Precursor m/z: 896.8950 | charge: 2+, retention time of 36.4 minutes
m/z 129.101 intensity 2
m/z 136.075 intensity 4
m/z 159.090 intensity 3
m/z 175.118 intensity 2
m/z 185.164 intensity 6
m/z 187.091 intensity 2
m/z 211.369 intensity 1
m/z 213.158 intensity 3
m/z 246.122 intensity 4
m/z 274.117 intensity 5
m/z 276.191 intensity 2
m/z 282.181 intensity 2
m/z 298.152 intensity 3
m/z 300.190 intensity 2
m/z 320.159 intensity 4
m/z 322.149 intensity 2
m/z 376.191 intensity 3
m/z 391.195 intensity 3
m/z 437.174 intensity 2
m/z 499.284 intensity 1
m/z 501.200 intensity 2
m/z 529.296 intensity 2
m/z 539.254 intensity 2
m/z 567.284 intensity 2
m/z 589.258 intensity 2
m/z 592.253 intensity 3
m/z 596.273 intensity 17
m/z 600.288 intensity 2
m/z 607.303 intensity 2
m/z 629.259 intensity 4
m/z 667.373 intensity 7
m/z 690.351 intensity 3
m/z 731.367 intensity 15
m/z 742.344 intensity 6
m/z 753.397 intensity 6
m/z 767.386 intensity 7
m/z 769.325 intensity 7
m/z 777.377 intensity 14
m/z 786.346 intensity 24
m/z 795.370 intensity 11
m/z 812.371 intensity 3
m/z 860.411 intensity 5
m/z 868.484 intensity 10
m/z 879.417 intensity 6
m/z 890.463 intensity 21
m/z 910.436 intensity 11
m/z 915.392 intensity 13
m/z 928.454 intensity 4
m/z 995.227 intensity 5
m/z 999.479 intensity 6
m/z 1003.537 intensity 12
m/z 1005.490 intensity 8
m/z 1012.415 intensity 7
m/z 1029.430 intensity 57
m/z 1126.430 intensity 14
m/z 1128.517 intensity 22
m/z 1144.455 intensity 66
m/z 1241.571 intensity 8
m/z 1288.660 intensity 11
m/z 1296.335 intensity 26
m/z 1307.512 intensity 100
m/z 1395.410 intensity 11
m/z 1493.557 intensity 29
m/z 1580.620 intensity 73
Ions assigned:
m/z 136.075: imm(Y)
m/z 159.090: imm(W)
m/z 175.118: y1
m/z 185.164: a2
m/z 213.158: b2
m/z 246.122: int. SW-CO
m/z 274.117: int. SW
m/z 282.181: b3-H2O
m/z 300.190: b3
m/z 376.191: y3
m/z 539.254: y4
m/z 596.273: y5
m/z 769.325: y6-NH3
m/z 786.346: y6
m/z 915.392: y7
m/z 1029.430: y8
m/z 1144.455: y9
m/z 1307.512: y10
m/z 1580.620: y12
Sequence: LVSWYDNEW(kyn)GYSNR
Estimated confidence: good
Elemental formula: C81H109N21O26
Calculated mass: 1791.7853 Da
Precursor error: -5.5 ppm
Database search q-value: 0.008
Observed mass: 1791.775 Da

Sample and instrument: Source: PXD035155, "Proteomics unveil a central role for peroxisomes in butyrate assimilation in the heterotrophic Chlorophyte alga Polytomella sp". This one is from Polytomella sp. SAG 198.80. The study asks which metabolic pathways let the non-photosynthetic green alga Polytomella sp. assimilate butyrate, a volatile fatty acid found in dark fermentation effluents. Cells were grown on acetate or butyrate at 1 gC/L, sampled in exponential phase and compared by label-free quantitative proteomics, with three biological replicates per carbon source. The sample was digested using trypsin. Source instrument: Q Exactive HF.